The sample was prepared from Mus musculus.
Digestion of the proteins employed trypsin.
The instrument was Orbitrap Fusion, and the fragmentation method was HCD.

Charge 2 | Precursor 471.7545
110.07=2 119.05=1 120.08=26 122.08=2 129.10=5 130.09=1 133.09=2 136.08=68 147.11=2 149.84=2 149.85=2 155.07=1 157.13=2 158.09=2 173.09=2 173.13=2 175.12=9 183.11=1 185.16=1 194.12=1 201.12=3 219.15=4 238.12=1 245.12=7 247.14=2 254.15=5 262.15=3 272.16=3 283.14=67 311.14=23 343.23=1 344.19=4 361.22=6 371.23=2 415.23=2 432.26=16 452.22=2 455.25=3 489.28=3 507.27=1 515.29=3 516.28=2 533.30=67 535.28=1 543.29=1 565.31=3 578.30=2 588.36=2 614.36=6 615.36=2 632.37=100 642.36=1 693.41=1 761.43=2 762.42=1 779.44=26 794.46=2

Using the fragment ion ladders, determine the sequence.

The precursor's neutral mass is 941.494 Da, given m/z 471.7545 and charge 2+.

y ladder, read from the C-terminal end, beginning with water plus a proton (19.018):
y1 175.12: +156.10 = R
y2 262.15: +87.03 = S
y3 361.22: +99.07 = V
y4 432.26: +71.04 = A
y5 533.30: +101.04 = T
y6 632.37: +99.07 = V
y7 779.44: +147.07 = F
Mass difference, last y ion to MH+: 163.06 = Y

The spectrum is assigned to YFVTAVSR, calculated mass 941.497 Da.

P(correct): 99%
Interpreted peaks:
- 120.08: F immonium
- 136.08: Y immonium
- 158.09: y1-NH3
- 173.09: TA internal
- 173.13: VT-CO internal
- 175.12: y1
- 183.11: VT-H2O internal
- 201.12: VT internal
- 219.15: FV-CO internal
- 245.12: y2-NH3
- 247.14: FV internal
- 254.15: VTA-H2O internal
- 262.15: y2
- 272.16: VTA internal
- 283.14: a2
- 311.14: b2
- 344.19: y3-NH3
- 361.22: y3
- 371.23: VTAV internal
- 415.23: y4-NH3
- 432.26: y4
- 515.29: y5-H2O
- 516.28: y5-NH3
- 533.30: y5
- 614.36: y6-H2O
- 632.37: y6
- 761.43: y7-H2O
- 762.42: y7-NH3
- 779.44: y7